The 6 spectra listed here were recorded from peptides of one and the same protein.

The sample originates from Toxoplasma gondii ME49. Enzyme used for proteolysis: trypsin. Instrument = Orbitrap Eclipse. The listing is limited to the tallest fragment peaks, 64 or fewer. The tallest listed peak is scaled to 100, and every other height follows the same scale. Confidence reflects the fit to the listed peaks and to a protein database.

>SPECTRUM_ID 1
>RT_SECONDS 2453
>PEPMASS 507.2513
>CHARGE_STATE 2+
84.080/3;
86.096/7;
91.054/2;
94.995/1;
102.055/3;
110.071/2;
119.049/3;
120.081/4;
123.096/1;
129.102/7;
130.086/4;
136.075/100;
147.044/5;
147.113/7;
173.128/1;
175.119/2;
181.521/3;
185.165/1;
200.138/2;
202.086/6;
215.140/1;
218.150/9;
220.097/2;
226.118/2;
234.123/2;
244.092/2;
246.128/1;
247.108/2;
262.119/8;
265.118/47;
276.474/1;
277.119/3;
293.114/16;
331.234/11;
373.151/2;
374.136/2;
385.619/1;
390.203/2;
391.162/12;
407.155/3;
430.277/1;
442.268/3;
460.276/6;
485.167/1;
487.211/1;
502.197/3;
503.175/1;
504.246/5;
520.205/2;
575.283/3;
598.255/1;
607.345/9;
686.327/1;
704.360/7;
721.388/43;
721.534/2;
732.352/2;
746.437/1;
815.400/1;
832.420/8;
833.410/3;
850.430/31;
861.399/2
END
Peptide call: YENFELAK
Confidence: 99%
Not ruled out: none in contention
Interpreted peaks: 84.080: imm. K-17, 86.096: imm. L/I, 102.055: imm. E, 120.081: imm. F, 129.102: y1-18, 130.086: y1-17, 136.075: imm. Y, 147.113: y1, 200.138: y2-18, 218.150: y2, 234.123: internal-NF-28, 244.092: internal-EN, 262.119: internal-NF, 265.118: a2, 277.119: internal-FE, 293.114: b2, 331.234: y3, 373.151: internal-ENF-18, 390.203: internal-FEL, 391.162: internal-ENF, 407.155: b3, 442.268: y4-18, 460.276: y4, 504.246: internal-NFEL, 520.205: internal-ENFE, 607.345: y5, 704.360: y6-17, 721.388: y6, 832.420: y7-18, 833.410: y7-17, 850.430: y7

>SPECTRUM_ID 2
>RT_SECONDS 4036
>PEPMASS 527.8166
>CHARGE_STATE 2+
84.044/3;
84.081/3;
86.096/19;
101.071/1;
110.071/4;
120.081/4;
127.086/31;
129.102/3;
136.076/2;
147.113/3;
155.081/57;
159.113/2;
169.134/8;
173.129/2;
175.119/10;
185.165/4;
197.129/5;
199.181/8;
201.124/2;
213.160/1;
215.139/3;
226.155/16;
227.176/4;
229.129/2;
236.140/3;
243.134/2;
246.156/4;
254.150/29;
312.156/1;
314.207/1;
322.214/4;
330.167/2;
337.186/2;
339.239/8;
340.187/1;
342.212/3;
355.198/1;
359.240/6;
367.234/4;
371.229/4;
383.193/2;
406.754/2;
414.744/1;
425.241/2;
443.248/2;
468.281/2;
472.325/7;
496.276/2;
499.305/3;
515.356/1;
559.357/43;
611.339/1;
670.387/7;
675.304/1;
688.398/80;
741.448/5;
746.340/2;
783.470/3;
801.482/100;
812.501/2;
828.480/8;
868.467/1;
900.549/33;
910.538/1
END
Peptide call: GPVLESIIAR
Confidence: 99%
Not ruled out: none in contention
Interpreted peaks: 84.044: imm. E-18, 86.096: imm. L/I, 127.086: a2, 155.081: b2, 169.134: internal-PV-28, 173.129: internal-SI-28, 175.119: y1, 185.165: internal-VL-28, 197.129: internal-PV, 199.181: internal-II-28, 201.124: internal-SI, 213.160: internal-VL, 215.139: internal-LE-28, 226.155: a3, 227.176: internal-II, 229.129: y2-17, 236.140: b3-18, 243.134: internal-LE, 246.156: y2, 254.150: b3, 312.156: internal-LES-18, 314.207: internal-SII, 330.167: internal-LES, 339.239: a4, 342.212: y3-17, 359.240: y3, 367.234: b4, 443.248: internal-LESI, 468.281: a5, 472.325: y4, 496.276: b5, 499.305: y9(2+), 559.357: y5, 670.387: y6-18, 688.398: y6, 783.470: y7-18, 801.482: y7, 900.549: y8

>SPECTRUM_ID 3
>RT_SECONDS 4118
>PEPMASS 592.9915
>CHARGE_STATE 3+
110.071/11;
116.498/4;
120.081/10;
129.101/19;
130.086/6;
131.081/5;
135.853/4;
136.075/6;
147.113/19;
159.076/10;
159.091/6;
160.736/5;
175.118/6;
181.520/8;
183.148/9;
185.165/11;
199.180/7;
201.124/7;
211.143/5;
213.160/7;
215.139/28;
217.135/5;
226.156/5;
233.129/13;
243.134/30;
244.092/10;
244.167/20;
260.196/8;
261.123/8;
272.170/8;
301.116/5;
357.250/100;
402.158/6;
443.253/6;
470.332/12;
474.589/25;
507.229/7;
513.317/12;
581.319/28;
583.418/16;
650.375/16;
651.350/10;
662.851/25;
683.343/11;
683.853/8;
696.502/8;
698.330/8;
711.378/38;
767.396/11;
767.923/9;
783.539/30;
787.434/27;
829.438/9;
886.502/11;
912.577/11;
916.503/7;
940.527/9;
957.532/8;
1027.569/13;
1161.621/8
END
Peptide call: ELLPYGFAVHHAGLPR
Confidence: 99%
Not ruled out: none in contention
Interpreted peaks: 110.071: imm. H, 120.081: imm. F, 136.075: imm. Y, 175.118: y1, 215.139: a2, 243.134: b2, 272.170: y2, 474.589: y13(3+), 513.317: y5, 581.319: y11(2+), 650.375: y6, 662.851: y12(2+), 711.378: y13(2+), 767.923: y14(2+), 787.434: y7, 886.502: y8, 940.527: y9-17, 957.532: y9, 1161.621: y11
Probable second peptide in the scan: TGNESILIPLK (2+, m/z 592.85): 147.113: y1, 159.076: b2, 260.196: y2, 357.250: y3, 470.332: y4, 583.418: y5, 696.502: y6, 783.539: y7, 912.577: y8

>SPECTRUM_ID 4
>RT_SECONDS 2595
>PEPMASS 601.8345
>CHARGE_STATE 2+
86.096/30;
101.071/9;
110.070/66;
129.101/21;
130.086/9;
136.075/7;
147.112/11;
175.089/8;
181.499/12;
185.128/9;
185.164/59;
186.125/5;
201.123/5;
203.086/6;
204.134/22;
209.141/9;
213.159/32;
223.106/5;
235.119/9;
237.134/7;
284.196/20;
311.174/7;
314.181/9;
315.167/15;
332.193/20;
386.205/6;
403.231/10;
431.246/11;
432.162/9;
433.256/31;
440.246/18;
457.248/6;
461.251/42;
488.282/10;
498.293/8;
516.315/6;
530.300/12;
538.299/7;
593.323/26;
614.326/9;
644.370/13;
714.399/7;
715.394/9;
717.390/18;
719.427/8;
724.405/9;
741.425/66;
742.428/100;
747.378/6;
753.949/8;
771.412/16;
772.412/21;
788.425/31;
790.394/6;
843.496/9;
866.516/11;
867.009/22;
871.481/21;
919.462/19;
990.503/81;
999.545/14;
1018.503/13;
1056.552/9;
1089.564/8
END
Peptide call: IVAMANSLANAK
Confidence: 99%
Not ruled out: none in contention
Interpreted peaks: 86.096: imm. L/I, 129.101: y1-18, 130.086: y1-17, 147.112: y1, 185.164: a2, 201.123: y2-17, 213.159: b2, 284.196: b3, 314.181: y3-18, 315.167: y3-17, 332.193: y3, 386.205: y4-17, 403.231: y4, 516.315: y5, 593.323: p-17(2+), 717.390: y7, 788.425: y8, 871.481: b9, 919.462: y9, 990.503: y10, 1056.552: b11, 1089.564: y11

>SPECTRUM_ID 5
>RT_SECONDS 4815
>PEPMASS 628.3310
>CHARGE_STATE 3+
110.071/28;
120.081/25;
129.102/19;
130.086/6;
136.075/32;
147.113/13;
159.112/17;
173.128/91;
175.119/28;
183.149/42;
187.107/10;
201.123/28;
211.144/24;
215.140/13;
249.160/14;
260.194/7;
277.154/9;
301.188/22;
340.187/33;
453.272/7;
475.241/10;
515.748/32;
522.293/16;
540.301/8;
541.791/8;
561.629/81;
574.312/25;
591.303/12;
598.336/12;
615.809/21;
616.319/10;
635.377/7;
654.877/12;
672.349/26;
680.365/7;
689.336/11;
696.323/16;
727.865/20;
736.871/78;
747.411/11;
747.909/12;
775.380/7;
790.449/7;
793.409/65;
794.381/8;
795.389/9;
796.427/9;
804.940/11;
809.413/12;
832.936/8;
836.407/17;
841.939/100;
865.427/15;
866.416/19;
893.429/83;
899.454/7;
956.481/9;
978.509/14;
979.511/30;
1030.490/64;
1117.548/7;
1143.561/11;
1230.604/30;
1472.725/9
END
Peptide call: TVPLEISLHGFDVYHR
Confidence: 99%
Not ruled out: none in contention
Interpreted peaks: 110.071: imm. H, 120.081: imm. F, 136.075: imm. Y, 173.128: a2, 175.119: y1, 183.149: internal-PL-28, 201.123: b2, 211.144: internal-PL, 340.187: internal-PLE, 453.272: internal-PLEI, 475.241: y3, 515.748: y8(2+), 522.293: b5-18, 540.301: b5, 561.629: y14(3+), 574.312: y4, 615.809: y10(2+), 635.377: b6-18, 672.349: y11(2+), 689.336: y5, 727.865: y12-18(2+), 736.871: y12(2+), 793.409: y13(2+), 832.936: y14-18(2+), 836.407: y6, 841.939: y14(2+), 893.429: y7, 1030.490: y8, 1143.561: y9, 1230.604: y10, 1472.725: y12

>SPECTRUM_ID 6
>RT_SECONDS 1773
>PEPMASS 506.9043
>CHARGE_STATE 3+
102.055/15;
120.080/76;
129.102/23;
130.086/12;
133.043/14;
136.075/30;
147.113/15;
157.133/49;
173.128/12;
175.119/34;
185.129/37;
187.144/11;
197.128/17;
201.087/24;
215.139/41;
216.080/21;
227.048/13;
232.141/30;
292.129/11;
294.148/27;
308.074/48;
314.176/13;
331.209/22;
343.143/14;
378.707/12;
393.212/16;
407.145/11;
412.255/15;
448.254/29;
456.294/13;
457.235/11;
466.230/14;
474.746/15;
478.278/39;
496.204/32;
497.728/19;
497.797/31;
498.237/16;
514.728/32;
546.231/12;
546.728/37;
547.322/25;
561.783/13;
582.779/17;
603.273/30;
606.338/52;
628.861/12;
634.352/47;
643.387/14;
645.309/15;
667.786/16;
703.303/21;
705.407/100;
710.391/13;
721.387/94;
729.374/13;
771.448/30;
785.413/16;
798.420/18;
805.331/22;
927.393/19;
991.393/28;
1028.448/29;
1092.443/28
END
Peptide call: LAELTGEMQHDM[+15.9949]K
Confidence: 99%
Not ruled out: none in contention
Interpreted peaks: 102.055: imm. E, 129.102: y1-18, 130.086: y1-17, 147.113: y1, 157.133: a2, 185.129: b2, 294.148: y2, 314.176: b3, 496.204: y8(2+), 514.728: y9-64(2+), 546.231: y4, 546.728: y9(2+), 603.273: y10(2+), 667.786: y11(2+), 703.303: y12(2+), 805.331: y6, 927.393: y8-64, 991.393: y8, 1028.448: y9-64, 1092.443: y9

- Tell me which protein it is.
  Activating signal cointegrator 1 complex subunit 3 family 1 ASCC3L1, putative (TGME49_223390, S8G5E6).